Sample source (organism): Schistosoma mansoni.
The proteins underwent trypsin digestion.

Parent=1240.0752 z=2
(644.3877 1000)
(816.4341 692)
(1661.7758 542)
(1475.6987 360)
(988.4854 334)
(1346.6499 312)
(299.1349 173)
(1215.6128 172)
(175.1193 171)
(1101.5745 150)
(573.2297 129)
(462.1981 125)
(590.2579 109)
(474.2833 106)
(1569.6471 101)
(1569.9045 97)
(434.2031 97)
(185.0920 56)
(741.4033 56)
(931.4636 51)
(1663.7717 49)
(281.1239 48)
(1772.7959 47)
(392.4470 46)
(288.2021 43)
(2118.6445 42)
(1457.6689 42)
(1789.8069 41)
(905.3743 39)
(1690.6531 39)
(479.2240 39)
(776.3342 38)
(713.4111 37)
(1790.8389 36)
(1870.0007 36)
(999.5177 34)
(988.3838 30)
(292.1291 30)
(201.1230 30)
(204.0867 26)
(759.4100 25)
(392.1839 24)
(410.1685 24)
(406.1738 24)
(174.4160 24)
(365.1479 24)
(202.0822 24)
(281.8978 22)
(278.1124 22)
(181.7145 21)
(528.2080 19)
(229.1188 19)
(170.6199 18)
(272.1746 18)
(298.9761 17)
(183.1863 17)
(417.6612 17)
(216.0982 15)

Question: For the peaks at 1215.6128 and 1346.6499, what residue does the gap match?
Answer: The separation is 131.0371, consistent with methionine (M) at residue mass 131.0405.

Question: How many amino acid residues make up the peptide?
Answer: The peptide is 21 residues long.

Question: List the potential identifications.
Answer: VEPSNYQWEMNLGDGN[+0.9840]GIWIR
Certainty: confident, 99%
Competing matches: none

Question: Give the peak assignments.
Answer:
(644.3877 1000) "y5"
(816.4341 692) "y7"
(1661.7758 542) "y14"
(1475.6987 360) "y13"
(988.4854 334) "y9"
(1346.6499 312) "y12"
(299.1349 173) "int. PSN"
(1215.6128 172) "y11"
(175.1193 171) "y1"
(1101.5745 150) "y10"
(573.2297 129) "unassigned"
(462.1981 125) "int. PSNY"
(590.2579 109) "int. PSNYQ"
(474.2833 106) "y3"
(1569.6471 101) "unassigned"
(1569.9045 97) "unassigned"
(434.2031 97) "unassigned"
(185.0920 56) "int. PS"
(741.4033 56) "unassigned"
(931.4636 51) "y8"
(1663.7717 49) "unassigned"
(281.1239 48) "int. PSN-18"
(1772.7959 47) "y15-17"
(392.4470 46) "unassigned"
(288.2021 43) "y2"
(2118.6445 42) "unassigned"
(1457.6689 42) "unassigned"
(1789.8069 41) "unassigned"
(905.3743 39) "unassigned"
(1690.6531 39) "unassigned"
(479.2240 39) "unassigned"
(776.3342 38) "int. PSNYQW"
(713.4111 37) "unassigned"
(1790.8389 36) "unassigned"
(1870.0007 36) "unassigned"
(999.5177 34) "unassigned"
(988.3838 30) "unassigned"
(292.1291 30) "int. YQ"
(201.1230 30) "a2"
(204.0867 26) "unassigned"
(759.4100 25) "y6"
(392.1839 24) "unassigned"
(410.1685 24) "unassigned"
(406.1738 24) "int. NYQ"
(174.4160 24) "unassigned"
(365.1479 24) "int. SNY"
(202.0822 24) "int. SN"
(281.8978 22) "unassigned"
(278.1124 22) "int. NY"
(181.7145 21) "unassigned"
(528.2080 19) "unassigned"
(229.1188 19) "b2"
(170.6199 18) "unassigned"
(272.1746 18) "unassigned"
(298.9761 17) "unassigned"
(183.1863 17) "unassigned"
(417.6612 17) "unassigned"
(216.0982 15) "unassigned"

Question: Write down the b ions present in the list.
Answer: b2.

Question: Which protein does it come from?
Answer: Basement membrane-specific heparan sulfate proteoglycan core protein (A0A5K4F322), residues 6489 to 6509 (not unique: other genes encoding it, 1).

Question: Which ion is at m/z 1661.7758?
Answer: That peak, m/z 1661.7758, is y14: the last 14 residues (WEMNLGDGNGIWIR), charge 1+.